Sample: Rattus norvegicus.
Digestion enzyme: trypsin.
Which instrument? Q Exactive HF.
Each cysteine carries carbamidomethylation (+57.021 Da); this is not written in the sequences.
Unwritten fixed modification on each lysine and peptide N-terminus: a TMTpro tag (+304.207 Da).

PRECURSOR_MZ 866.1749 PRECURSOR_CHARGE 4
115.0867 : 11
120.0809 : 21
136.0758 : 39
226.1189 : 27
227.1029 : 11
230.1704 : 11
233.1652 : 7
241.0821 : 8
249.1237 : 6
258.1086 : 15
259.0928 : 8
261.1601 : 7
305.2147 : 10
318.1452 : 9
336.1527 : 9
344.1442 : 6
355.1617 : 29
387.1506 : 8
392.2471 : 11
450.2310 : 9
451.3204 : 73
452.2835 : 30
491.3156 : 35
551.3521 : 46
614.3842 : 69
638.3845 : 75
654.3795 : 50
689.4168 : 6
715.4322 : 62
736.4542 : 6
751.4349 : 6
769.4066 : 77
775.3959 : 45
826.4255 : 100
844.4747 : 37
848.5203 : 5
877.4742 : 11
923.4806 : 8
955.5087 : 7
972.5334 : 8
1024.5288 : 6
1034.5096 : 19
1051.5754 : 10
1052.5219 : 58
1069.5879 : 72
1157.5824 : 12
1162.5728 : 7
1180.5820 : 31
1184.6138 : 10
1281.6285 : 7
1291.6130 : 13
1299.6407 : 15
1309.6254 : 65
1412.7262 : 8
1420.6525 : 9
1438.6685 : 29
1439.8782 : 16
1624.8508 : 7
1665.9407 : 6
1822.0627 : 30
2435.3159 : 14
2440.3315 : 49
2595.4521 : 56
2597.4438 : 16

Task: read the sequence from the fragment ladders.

Since the precursor at m/z 866.1749 has charge 4+, its neutral mass is 3460.670 Da.

For the y series, read from the C-terminus and start from water plus a proton (19.018):
y1 451.3204: +432.3026 = K(+304.21)
y2 614.3842: +163.0638 = Y
y3 715.4322: +101.0480 = T
y4 844.4747: +129.0425 = E
y5 972.5334: +128.0587 = Q
y6 1069.5879: +97.0545 = P
y7 1184.6138: +115.0259 = D
y8 1299.6407: +115.0269 = D
y9 1412.7262: +113.0855 = L/I
Last y -> MH+ (whole peptide): 2048.95 = a gap that this step does not resolve

The b series goes from the N-terminus, and its starting value is a proton (1.007):
b1 392.2471: +391.2398 = S with the terminal +304.21
b2 491.3156: +99.0685 = V
b3 654.3795: +163.0639 = Y
b4 769.4066: +115.0271 = D
b5 826.4255: +57.0189 = G
b6 923.4806: +97.0551 = P
b7 1052.5219: +129.0413 = E
b8 1180.5820: +128.0601 = Q
b9 1309.6254: +129.0434 = E
b10 1438.6685: +129.0431 = E

b 1438.6685 plus y 1412.7262 differs from the neutral mass plus two protons by 611.29 = a gap that this step does not resolve

Combined: SVYDGPEQEE<611.29>LDDPQETYK. These steps give only the mass of each gap. L is written for L/I.

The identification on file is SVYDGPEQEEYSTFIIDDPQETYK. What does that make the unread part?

- YSTFI: calculated 611.296, observed 611.29
Whole peptide: calculated 3460.670 Da, measured 3460.670.

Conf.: 99%
What each peak is: immonium F at 120.0809 | immonium Y at 136.0758 | internal-PQ at 226.1189 | internal-PE at 227.1029 | internal-FI-CO at 233.1652 | internal-EE-H2O at 241.0821 | internal-TF at 249.1237 | internal-EQ at 258.1086 | internal-EE at 259.0928 | internal-FI at 261.1601 | cleaved tag at 305.2147 | internal-IDD at 344.1442 | internal-PEQ at 355.1617 | internal-EQE at 387.1506 | b1 at 392.2471 | y1 at 451.3204 | b2 at 491.3156 | y2 at 614.3842 | b3 at 654.3795 | y3 at 715.4322 | b4 at 769.4066 | b5 at 826.4255 | y4 at 844.4747 | b6 at 923.4806 | y5-NH3 at 955.5087 | y5 at 972.5334 | a7 at 1024.5288 | b7-H2O at 1034.5096 | y6-H2O at 1051.5754 | b7 at 1052.5219 | y6 at 1069.5879 | b8-H2O at 1162.5728 | b8 at 1180.5820 | y7 at 1184.6138 | y8-H2O at 1281.6285 | b9-H2O at 1291.6130 | y8 at 1299.6407 | b9 at 1309.6254 | y9 at 1412.7262 | b10-H2O at 1420.6525 | b10 at 1438.6685